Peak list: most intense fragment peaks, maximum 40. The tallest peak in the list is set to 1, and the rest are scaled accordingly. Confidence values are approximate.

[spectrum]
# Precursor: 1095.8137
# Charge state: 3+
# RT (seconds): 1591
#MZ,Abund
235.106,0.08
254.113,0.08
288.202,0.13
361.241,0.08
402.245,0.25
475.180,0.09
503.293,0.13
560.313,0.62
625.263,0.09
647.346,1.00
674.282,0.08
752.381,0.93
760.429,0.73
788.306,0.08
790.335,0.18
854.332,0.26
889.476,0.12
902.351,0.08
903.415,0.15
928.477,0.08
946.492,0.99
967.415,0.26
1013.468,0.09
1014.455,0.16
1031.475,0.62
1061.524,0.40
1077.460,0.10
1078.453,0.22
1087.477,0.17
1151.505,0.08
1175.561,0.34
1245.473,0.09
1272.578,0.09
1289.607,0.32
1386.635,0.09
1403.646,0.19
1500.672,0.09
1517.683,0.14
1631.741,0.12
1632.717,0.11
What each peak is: 288.20 y2, 402.25 y3, 503.29 y4, 560.31 y5, 647.35 y6, 760.43 y7, 889.48 y8, 946.49 y9, 1061.52 y10, 1175.56 y11, 1289.61 y12, 1403.65 y13, 1517.68 y14, 1631.74 y15, 625.26 b5, 854.33 b7, 967.42 b8, 928.48 y9-H2O, 1272.58 y12-NH3, 1500.67 y14-NH3, 1087.48 y21-NH3++, 1151.51 y22-NH3++, 790.34 b7-CH4SO, 903.42 b8-CH4SO, 1031.48 b9-CH4SO, 1077.46 b9-H2O, 1078.45 b9-NH3
ID: KM[Oxidation]GEYNDLQPSSSSNNNNNNDGELSGTNLR (prob. 99%)
Modified residues: oxidation on M2; Elemental formula: C129H205N43O56S; Mass error: -1.3 ppm; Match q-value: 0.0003; Protein: ARS-binding factor 1 (ABF1, P14164); Protein positions: 435-464; Organism: Saccharomyces cerevisiae

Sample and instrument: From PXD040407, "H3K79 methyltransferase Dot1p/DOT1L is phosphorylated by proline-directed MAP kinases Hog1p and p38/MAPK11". Derived from Saccharomyces cerevisiae. Experimental condition: material: purified Dot1p protein (gel band). Digested with trypsin. MS used: Q Exactive HF.